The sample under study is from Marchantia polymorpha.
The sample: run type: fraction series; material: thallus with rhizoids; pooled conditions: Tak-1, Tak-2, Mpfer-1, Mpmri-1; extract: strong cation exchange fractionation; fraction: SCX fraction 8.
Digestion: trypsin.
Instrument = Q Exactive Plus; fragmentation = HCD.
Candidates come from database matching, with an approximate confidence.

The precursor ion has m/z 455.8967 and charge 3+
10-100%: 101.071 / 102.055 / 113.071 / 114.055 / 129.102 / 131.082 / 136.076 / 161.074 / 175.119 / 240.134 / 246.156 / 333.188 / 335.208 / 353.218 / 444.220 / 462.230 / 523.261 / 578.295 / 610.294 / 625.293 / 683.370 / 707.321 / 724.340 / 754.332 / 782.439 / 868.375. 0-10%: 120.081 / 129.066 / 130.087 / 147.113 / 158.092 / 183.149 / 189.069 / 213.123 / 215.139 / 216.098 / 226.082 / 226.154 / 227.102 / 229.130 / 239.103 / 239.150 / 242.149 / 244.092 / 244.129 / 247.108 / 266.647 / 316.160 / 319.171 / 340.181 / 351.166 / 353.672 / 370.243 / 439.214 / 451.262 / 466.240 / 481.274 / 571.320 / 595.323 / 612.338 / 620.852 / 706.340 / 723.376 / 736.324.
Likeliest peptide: QKLQNEYESAR (99%)
Intensity explained: 57%
Bond coverage: 8 of 10
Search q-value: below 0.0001
Precursor neutral mass: 1364.668 Da
Fragment matches:
- y1, 175.119
- y2, 246.156
- y3, 333.188
- y4, 462.230
- y5, 625.293
- y6, 754.332
- y7, 868.375
- b3, 370.243
- b5, 612.338
- y1-NH3, 158.092
- y2-NH3, 229.130
- y3-NH3, 316.160
- y4-H2O, 444.220
- y6-H2O, 736.324
- b2-H2O, 239.150
- b2-NH3, 240.134
- b2-H2O++, 120.081
- b3-NH3, 353.218
- b4-NH3, 481.274
- b5-NH3, 595.323
- b6-H2O, 723.376
- a1, 101.071
- int(NE-CO), 216.098
- int(NE-H2O), 226.082
- int(LQ), 242.149
- int(NE), 244.092
- immonium E, 102.055
- immonium Y, 136.076
Further peaks fit a co-eluting peptide: GMNSGFSGR (2+), giving b2 189.069, y3 319.171, y4 466.240, y5 523.261, y6 610.294, y7 724.340